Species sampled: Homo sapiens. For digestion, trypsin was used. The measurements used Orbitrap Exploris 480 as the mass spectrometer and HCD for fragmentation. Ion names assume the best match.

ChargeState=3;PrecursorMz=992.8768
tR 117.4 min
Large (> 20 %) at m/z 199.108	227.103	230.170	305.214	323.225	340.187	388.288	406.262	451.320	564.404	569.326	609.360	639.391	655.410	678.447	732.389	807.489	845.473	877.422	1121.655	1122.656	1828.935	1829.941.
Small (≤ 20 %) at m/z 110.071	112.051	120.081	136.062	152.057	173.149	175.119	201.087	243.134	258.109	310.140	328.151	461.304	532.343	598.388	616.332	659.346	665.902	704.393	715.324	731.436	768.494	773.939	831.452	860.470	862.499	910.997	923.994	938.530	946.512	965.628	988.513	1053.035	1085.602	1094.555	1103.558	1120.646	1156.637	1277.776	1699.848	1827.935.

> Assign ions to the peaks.
451.320  y1
305.214  whole tag
732.389  b3
845.473  b4
639.391  b5++
406.262  b1
678.447  y3
569.326  b2
564.404  y2
807.489  y4
910.997  b10++
1277.776  b5
938.530  y5
1085.602  y6
120.081  F immonium
704.393  a3
1699.848  y12
1156.637  y7
946.512  b11++
731.436  b7++

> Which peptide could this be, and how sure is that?
[TMTpro]-TYYLK[TMTpro]PSNMNAFMENLK[TMTpro]
Assignment confidence: confident